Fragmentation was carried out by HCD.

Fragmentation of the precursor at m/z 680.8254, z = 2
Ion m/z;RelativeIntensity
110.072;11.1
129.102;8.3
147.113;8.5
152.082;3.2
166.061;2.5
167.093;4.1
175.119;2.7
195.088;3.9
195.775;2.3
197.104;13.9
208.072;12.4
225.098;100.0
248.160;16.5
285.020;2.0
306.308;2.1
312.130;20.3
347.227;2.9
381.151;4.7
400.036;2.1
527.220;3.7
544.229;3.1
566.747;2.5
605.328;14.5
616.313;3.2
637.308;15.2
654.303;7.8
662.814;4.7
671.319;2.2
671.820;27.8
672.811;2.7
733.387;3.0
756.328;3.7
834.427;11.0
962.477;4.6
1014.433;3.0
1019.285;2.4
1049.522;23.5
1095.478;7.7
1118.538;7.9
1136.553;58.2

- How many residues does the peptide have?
  Residue count: 14.

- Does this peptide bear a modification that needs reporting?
  None.

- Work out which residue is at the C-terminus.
  K (lysine).

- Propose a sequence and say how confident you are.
  * SHSSQTQGGGSVTK 99%

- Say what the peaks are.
  imm. H 110.072
y1-H2O 129.102
y1 147.113
a2 197.104
b2 225.098
y2 248.160
b3 312.130
y3 347.227
b4-H2O 381.151
b5 527.220
y7 605.328
y13 2+ 637.308
parent-H2O 2+ 671.820
y8 733.387
b7 756.328
y9 834.427
y10 962.477
b11 1014.433
y11 1049.522
b12-H2O 1095.478
y12-H2O 1118.538
y12 1136.553

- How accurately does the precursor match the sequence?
  Calculated m/z 680.8262 implies an error of -1.2 ppm.

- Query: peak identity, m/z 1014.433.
  The ion at m/z 1014.433 is b11, corresponding to the first 11 residues (SHSSQTQGGGS), charge 1+.

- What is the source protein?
  Prelamin-A/C (LMNA, P02545), residues 404 to 417.